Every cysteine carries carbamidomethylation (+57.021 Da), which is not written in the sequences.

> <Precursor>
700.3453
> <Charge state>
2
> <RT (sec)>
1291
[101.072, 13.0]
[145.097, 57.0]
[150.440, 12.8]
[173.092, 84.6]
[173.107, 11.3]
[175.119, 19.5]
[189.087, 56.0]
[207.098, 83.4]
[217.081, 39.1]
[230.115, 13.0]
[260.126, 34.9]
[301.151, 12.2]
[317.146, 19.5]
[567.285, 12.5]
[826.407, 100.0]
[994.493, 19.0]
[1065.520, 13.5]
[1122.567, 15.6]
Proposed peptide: TASPRPTDPAAGATS
Match confidence: near certain
Modifications: none | Elemental formula: C57H94N18O23 | Monoisotopic mass: 1398.6739 Da | Error: +1.5 ppm | Explained intensity: 89% | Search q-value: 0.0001
What each peak is: a2 (145.10), b2 (173.09), y2-H2O (189.09), y2 (207.10), int TD (217.08), int GAT (230.12), b3 (260.13), int AGAT (301.15), y4-H2O (317.15), b8 (826.41), b10 (994.49), b11 (1065.52), b12 (1122.57)

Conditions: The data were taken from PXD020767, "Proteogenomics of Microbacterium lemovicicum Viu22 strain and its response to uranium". Origin (species): Microbacterium sp. LEw-1055. Conditions of this sample: strain: Viu22. Enzyme: trypsin. Measured on Q Exactive HF.